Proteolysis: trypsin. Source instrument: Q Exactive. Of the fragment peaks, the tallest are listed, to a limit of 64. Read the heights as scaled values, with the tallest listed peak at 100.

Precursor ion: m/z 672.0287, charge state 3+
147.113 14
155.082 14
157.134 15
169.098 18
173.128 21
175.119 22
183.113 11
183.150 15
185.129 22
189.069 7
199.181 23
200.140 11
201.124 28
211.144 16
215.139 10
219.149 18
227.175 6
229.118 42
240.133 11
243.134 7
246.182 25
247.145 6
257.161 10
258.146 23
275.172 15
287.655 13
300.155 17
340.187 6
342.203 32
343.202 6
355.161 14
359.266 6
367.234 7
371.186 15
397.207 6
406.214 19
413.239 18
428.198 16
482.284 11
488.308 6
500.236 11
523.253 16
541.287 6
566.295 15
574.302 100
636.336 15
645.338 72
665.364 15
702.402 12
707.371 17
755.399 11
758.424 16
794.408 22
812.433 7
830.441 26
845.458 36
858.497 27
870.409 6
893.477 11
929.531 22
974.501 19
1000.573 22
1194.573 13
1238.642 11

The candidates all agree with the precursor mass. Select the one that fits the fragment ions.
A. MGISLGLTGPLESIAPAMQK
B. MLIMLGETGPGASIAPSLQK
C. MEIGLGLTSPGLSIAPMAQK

Answer: A (MGISLGLTGPLESIAPAMQK). Looking at matched b and y ions, we get 11 for A, 2 for B and 7 for C.

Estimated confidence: near certain
Peak labels: 574.302 y5 | 645.338 y6 | 845.458 y8 | 830.441 b9 | 258.146 y2-NH3 | 406.214 y3 | 974.501 y9 | 428.198 int. PAMQ | 758.424 y7 | 275.172 y2 | 147.113 y1 | 287.655 y5 2+ | 240.133 int. APA | 1238.642 b13-H2O | 257.161 y2-H2O | 189.069 b2 | 812.433 b9-H2O | 541.287 b6-H2O | 340.187 int. PLE | 397.207 int. GPLE